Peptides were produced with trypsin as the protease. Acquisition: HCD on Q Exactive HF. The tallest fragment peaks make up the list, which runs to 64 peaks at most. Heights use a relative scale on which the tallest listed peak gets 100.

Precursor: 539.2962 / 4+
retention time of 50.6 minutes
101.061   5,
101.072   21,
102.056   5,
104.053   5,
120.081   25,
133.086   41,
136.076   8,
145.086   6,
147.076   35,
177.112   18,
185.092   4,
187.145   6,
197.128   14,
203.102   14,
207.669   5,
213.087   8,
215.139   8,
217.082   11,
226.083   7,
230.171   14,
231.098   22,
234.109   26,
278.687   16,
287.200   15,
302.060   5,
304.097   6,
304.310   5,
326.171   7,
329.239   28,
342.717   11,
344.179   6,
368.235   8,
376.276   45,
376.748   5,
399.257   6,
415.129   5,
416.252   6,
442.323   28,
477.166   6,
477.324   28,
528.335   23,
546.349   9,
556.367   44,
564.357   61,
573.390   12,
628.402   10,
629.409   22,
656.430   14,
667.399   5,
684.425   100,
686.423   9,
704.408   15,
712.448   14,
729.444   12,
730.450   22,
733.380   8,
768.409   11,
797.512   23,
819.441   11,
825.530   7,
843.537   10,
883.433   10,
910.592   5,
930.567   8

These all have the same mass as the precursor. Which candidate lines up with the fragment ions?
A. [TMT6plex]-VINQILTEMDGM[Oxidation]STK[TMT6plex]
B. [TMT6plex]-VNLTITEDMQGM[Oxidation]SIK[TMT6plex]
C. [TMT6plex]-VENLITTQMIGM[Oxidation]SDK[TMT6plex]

It is A, [TMT6plex]-VINQILTEMDGM[Oxidation]STK[TMT6plex].

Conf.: 0.95
Close rivals: [TMT6plex]-VINQILTEM[Oxidation]DGMSTK[TMT6plex] 0.05
Peak annotations for the first candidate: 376.276 [y1], 477.324 [y2], 564.357 [y3], 768.409 [y5], 883.433 [y6], 329.239 [b1], 442.323 [b2], 556.367 [b3], 684.425 [b4], 797.512 [b5], 910.592 [b6], 546.349 [y3-H2O], 819.441 [y6-CH4SO], 667.399 [b4-NH3], 656.430 [a4], 304.097 [int(MDG)], 326.171 [int(LTE-H2O)], 344.179 [int(LTE)], 477.166 [int(TEMD)], 101.072 [imm Q], 102.056 [imm E], 104.053 [imm M], 230.171 [cleaved tag]